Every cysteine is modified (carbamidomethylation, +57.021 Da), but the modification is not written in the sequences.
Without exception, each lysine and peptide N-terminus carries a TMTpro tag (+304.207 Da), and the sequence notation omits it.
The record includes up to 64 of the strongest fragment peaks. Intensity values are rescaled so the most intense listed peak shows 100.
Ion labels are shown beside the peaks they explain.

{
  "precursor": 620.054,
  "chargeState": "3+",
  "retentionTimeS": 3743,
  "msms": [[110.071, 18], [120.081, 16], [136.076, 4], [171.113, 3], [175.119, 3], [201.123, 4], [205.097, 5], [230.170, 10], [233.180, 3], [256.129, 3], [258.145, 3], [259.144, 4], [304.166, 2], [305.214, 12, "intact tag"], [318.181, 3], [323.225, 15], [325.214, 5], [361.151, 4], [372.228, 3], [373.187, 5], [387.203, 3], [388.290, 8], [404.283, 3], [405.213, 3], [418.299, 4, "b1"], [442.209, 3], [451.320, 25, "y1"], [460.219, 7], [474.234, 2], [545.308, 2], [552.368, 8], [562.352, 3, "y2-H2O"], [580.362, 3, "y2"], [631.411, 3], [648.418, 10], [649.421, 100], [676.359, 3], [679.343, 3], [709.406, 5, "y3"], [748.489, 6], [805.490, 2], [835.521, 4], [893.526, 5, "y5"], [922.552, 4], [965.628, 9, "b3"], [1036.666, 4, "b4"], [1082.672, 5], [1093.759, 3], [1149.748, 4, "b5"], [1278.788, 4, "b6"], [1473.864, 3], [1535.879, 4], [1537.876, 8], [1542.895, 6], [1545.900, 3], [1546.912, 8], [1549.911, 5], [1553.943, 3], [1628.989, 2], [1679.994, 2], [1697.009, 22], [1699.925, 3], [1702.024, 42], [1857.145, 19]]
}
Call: LKDAIEEK (strong, 90%)
Share of listed intensity explained: 15%
Cleavages seen: 6 of 7
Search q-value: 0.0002
Protein: Unconventional myosin-Ib (Myo1b, Q05096)
Organism: Rattus norvegicus
Neutral mass: 1857.140 Da

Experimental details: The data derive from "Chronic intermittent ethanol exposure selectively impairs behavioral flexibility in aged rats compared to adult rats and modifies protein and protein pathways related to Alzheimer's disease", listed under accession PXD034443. Taxon: Rattus norvegicus. The sample: material: hippocampus; time: young adult (8 weeks old at start); tmt mix: ethanol gavage and water gavage rats; fraction: 6. Protease for the digest: trypsin. MS used: Q Exactive HF.